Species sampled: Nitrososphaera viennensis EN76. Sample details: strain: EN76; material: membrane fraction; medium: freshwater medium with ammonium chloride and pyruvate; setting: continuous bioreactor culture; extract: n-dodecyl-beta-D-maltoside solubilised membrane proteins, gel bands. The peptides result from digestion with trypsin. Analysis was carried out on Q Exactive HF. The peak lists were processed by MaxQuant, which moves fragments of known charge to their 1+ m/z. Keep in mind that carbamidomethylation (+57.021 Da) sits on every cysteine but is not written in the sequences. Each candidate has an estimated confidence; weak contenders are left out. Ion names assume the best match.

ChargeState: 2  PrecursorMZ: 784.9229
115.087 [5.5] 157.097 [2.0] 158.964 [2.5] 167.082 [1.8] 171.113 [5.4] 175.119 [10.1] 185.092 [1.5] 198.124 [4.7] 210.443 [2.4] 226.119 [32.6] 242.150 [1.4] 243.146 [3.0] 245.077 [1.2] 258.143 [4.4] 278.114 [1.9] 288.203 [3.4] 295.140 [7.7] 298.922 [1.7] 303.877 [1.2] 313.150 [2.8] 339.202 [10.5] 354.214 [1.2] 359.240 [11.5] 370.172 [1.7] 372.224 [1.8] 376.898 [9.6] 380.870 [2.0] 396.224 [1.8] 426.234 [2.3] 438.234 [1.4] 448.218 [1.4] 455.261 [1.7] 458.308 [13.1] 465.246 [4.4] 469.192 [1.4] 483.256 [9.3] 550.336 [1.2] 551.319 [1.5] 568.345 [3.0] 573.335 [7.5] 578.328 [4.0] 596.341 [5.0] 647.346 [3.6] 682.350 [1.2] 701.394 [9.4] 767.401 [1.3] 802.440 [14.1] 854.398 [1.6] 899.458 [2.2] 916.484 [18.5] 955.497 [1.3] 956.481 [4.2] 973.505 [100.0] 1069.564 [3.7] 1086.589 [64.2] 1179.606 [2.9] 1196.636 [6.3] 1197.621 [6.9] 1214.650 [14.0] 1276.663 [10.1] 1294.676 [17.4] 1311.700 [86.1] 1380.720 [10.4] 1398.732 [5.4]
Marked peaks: 175.119 = y1; 288.203 = y2; 359.240 = y3; 458.308 = y4; 573.335 = y5; 701.394 = y6; 802.440 = y7; 916.484 = y8; 973.505 = y9; 1086.589 = y10; 1214.650 = y11; 1311.700 = y12; 1398.732 = y13; 171.113 = b2; 258.143 = b3; 483.256 = b5; 596.341 = b6; 767.401 = b8; 899.458 = y8-NH3; 955.497 = y9-H2O; 956.481 = y9-NH3; 1069.564 = y10-NH3; 1196.636 = y11-H2O; 1197.621 = y11-NH3; 1294.676 = y12-NH3; 647.346 = y12-H2O²⁺; 1380.720 = y13-H2O; 465.246 = b5-H2O; 578.328 = b6-H2O; 455.261 = a5; 568.345 = a6; 157.097 = internal SP-CO; 167.082 = internal SP-H2O; 185.092 = internal SP; 198.124 = internal PQ-CO; 226.119 = internal PQ; 242.150 = internal QL; 295.140 = internal SPQ-H2O; 313.150 = internal SPQ; 339.202 = internal PQL; 370.172 = internal GSPQ; 396.224 = internal PQLG; 426.234 = internal SPQL
ID: LGSPQLGNTQDVALR - very strong
Elemental formula: C66H113N21O23; Mass error: -0.4 ppm; Share of listed intensity explained: 90%; Observed mass: 1567.831 Da; Order not fixed by the main ion series: L1-G2